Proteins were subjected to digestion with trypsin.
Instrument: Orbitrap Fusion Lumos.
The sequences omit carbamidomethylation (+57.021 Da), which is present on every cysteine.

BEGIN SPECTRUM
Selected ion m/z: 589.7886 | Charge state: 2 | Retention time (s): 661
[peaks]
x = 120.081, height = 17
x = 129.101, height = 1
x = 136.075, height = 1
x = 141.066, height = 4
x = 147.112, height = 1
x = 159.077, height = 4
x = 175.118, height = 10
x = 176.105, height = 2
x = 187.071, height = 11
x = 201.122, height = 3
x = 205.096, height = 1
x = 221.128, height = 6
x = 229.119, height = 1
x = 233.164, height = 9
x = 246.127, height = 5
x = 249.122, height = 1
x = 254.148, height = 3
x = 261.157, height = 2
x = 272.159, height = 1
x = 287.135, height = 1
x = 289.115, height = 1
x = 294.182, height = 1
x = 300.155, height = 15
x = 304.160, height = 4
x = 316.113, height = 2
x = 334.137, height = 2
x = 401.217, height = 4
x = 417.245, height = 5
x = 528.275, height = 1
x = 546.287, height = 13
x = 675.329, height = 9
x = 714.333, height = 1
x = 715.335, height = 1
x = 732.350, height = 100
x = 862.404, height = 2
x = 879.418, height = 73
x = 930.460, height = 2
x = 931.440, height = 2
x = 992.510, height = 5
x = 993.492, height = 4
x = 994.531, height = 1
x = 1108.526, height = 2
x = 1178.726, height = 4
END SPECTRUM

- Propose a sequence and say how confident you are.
  ADLFGEELER
Confidence: confident

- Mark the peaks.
  175.118	y1
304.160	y2
417.245	y3
546.287	y4
675.329	y5
732.350	y6
879.418	y7
992.510	y8
187.071	b2
300.155	b3
287.135	y2-NH3
528.275	y4-H2O
714.333	y6-H2O
159.077	a2
272.159	a3
201.122	int DL-CO
205.096	int FG
229.119	int DL
233.164	int LF-CO
261.157	int LF
316.113	int GEE
334.137	int FGE
120.081	imm(F)

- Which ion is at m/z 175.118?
  The ion at m/z 175.118 is y1, corresponding to the last residue (R), charge 1+.